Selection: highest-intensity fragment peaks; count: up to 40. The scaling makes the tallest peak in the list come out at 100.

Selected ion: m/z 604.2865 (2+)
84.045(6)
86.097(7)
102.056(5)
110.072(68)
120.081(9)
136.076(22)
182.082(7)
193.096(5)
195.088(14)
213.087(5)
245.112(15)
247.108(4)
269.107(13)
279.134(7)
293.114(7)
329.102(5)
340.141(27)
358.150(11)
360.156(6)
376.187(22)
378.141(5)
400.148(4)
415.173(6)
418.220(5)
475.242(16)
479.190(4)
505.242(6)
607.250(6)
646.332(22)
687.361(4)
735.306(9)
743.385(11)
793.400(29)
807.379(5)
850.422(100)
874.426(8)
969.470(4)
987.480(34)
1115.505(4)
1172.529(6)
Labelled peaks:
* 182.082 = y1
* 279.134 = y2
* 376.187 = y3
* 646.332 = y6
* 793.400 = y7
* 850.422 = y8
* 987.480 = y9
* 358.150 = b3
* 415.173 = b4
* 340.141 = b3-H2O
* 193.096 = a2
* 195.088 = internal HG
* 418.220 = internal FGGR
* 110.072 = imm. H
* 120.081 = imm. F
* 136.076 = imm. Y
Candidate peptides:
1. GYHGFGGRPPY (prob. 99%)
PTMs: none
Chemical formula: C57H74N16O14
Monoisotopic mass: 1206.5570 Da
Mass error: +1.2 ppm
Share of listed intensity explained: 70%
Cleavages seen: 7 of 10
Protein match: Enamelin (ENAM, Q9NRM1)
Taxon: Homo sapiens
Precursor neutral mass: 1206.558 Da
Residues whose order the peaks leave open: G1-Y2, G6-R8

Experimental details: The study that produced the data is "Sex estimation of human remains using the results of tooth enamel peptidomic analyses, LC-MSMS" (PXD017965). Source species: Homo sapiens. Recorded for this sample: material: tooth enamel (archaeological remains). Undigested sample; no protease applied. The peptides were measured on Q Exactive.